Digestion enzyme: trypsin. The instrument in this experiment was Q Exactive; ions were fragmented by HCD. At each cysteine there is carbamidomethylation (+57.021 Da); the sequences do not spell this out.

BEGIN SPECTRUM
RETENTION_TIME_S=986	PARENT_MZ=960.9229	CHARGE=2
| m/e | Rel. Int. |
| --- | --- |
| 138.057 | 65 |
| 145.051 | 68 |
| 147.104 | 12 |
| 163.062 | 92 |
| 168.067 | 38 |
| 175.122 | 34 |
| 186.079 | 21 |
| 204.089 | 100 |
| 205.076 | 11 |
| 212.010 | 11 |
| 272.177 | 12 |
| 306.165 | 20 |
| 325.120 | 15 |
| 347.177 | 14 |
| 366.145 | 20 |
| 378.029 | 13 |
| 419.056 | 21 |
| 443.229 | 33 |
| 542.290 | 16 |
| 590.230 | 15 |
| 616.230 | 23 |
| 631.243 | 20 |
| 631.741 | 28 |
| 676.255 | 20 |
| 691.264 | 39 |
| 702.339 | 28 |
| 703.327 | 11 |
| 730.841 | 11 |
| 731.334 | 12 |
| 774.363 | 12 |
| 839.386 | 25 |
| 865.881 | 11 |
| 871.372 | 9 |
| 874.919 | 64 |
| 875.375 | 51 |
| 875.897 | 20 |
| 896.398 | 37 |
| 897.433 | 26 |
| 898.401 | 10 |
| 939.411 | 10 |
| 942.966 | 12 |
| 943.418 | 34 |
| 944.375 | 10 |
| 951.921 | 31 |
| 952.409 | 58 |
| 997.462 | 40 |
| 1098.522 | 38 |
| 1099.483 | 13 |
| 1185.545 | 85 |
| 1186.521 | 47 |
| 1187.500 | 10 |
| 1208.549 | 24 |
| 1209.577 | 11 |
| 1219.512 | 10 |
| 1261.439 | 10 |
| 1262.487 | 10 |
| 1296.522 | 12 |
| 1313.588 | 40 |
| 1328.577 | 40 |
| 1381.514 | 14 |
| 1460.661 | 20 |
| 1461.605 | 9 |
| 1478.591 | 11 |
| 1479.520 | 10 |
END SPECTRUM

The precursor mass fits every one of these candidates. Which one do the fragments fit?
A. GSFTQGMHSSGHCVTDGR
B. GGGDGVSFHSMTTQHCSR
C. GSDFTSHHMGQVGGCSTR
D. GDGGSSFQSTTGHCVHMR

(D)

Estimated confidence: 99%
Ion assignments: 1185.545 is y10 | 952.409 is prec-17^2 | 997.462 is y8 | 1313.588 is y11 | 1098.522 is y9 | 896.398 is y7 | 175.122 is y1 | 443.229 is y3 | 951.921 is prec-18^2 | 702.339 is y5 | 839.386 is y6 | 1460.661 is y12 | 306.165 is y2 | 542.290 is y4 | 590.230 is b7-18 | 774.363 is y13^2 | 730.841 is y12^2 | 865.881 is y16-18^2 | 1478.591 is b15 | 1219.512 is b13 | 1461.605 is b15-17